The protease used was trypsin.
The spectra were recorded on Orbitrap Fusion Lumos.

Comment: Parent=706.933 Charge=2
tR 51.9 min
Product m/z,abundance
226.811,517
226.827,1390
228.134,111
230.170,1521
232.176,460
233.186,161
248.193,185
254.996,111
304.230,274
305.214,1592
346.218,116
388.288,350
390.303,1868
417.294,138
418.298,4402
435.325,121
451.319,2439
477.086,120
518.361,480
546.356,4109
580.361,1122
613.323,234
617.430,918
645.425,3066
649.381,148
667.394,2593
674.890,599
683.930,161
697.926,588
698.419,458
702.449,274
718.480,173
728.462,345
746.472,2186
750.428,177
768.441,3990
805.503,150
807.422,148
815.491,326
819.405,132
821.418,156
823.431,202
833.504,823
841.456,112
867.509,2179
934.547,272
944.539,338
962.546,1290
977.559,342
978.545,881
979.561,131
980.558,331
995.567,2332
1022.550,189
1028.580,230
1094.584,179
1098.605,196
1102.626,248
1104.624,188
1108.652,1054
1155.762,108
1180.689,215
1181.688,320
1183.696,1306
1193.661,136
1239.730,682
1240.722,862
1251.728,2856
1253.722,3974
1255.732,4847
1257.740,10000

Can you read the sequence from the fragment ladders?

The 2+ precursor ion, m/z 706.933, has neutral mass 1411.851 Da.

For the y series, read from the C-terminus and start from water plus a proton (19.018):
y1 451.319: +432.301 = K(+304.21)
y2 580.361: +129.042 = E
y3 667.394: +87.033 = S
y4 768.441: +101.047 = T
y5 867.509: +99.068 = V
y6 995.567: +128.058 = Q
Spacing between the final y ion and MH+: 417.29 = L/I with the terminal +304.21

b ions read from the N-terminal end; the starting point is a proton (1.007):
b1 418.298: +417.291 = L/I with the terminal +304.21
b2 546.356: +128.058 = Q
b3 645.425: +99.069 = V
b4 746.472: +101.047 = T
b5 833.504: +87.032 = S
b6 962.546: +129.042 = E
Gap between the last b ion and the whole peptide (MH+, less water): 432.30 = K(+304.21)

The peptide (tmtpro)-LQVTSEK(tmtpro) is the match, with a theoretical mass of 1411.853 Da. Caveat: nothing in these steps tells L from I.

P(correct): 0.99
Matched peaks: int. QV (228.134), intact tag (305.214), a1+ (390.303), b1+ (418.298), y1+ (451.319), a2+ (518.361), b2+ (546.356), y2+ (580.361), a3+ (617.430), b3+ (645.425), y3-H2O+ (649.381), y3+ (667.394), precursor-H2O++ (697.926), precursor-NH3++ (698.419), a4+ (718.480), b4-H2O+ (728.462), b4+ (746.472), y4-H2O+ (750.428), y4+ (768.441), a5+ (805.503), b5-H2O+ (815.491), b5+ (833.504), y5+ (867.509), a6+ (934.547), b6-H2O+ (944.539), b6+ (962.546), y6-H2O+ (977.559), y6-NH3+ (978.545), y6+ (995.567)